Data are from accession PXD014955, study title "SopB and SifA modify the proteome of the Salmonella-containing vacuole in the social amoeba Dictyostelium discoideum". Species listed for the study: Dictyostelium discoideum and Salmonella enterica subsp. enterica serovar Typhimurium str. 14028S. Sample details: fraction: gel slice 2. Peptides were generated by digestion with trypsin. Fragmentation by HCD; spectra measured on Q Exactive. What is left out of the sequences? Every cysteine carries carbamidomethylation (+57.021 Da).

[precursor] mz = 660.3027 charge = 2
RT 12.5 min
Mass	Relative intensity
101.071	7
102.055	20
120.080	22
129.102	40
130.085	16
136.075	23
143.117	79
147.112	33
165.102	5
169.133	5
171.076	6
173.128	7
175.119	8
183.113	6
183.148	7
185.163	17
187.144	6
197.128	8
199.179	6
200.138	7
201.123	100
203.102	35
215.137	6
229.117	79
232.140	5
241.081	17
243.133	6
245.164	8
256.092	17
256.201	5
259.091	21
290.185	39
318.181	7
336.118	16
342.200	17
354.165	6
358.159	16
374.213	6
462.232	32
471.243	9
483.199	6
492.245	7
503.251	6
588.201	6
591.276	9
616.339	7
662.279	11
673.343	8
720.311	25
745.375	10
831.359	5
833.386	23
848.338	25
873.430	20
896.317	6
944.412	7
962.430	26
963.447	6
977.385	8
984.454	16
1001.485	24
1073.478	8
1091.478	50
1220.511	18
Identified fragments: Imm-E (102.055), y1-H2O (129.102), y1-NH3 (130.085), y1 (147.112), a2 (201.123), b2 (229.117), b3 (358.159), y3 (462.232), y4 (591.276), y5 (720.311), y6 (833.386), y7-H2O (944.412), y7 (962.430), y8-H2O (1073.478), y8 (1091.478), y9 (1220.511)
Proposed peptides: {"VEEELEEWEK": "99%"}
Molecular formula: C58H86N12O23; Calculated monoisotopic mass: 1318.5929 Da; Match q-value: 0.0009; Protein: Eukaryotic translation initiation factor 4 gamma (eif4g, Q553R3); Organism: Dictyostelium discoideum; Measured neutral mass: 1318.591 Da; Order not fixed by the main ion series: W8-E9